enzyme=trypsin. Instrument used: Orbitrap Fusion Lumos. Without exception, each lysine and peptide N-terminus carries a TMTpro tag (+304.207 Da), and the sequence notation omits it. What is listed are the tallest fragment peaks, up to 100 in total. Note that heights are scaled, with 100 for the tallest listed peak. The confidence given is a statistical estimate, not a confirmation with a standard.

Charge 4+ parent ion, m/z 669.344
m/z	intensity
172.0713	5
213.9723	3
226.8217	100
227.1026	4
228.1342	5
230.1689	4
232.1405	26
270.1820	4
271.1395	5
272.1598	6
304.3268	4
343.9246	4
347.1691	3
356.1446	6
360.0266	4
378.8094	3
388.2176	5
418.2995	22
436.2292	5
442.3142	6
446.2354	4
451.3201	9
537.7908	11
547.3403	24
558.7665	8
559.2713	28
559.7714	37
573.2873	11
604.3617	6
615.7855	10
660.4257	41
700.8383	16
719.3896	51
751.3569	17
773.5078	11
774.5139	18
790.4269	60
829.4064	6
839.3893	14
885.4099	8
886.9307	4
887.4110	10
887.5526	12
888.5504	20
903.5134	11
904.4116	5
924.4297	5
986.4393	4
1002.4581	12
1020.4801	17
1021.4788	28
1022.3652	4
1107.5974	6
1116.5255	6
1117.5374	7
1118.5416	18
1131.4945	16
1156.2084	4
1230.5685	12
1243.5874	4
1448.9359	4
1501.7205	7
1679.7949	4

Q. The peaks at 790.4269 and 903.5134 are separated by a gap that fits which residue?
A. Difference 113.0865, in line with leucine or isoleucine (L/I) (residue mass 113.0841).

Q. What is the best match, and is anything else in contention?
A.
1) LADDALNGVTGLVEYHEHFNR, almost certain

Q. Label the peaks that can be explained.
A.
790.4269 b5+
719.3896 b4+
418.2995 b1+
751.3569 y12++
700.8383 y11++
1131.4945 y8+
839.3893 y6+
1230.5685 y9+
1002.4581 y7+
903.5134 b6+
573.2873 y4+
615.7855 y9++
1501.7205 y12+
272.1598 internal TGL
604.3617 b3+
829.4064 y14++
271.1395 internal NGV
436.2292 y3+
270.1820 internal GLV
Likely interfering peptide: LELINPPEEAFVDGR (3+, m/z 668.36): y2+ 232.1405, y3+ 347.1691, y4+ 446.2354, b2+ 547.3403, b3+ 660.4257, b4+ 773.5078, b5+ 887.5526, y10+ 1116.5255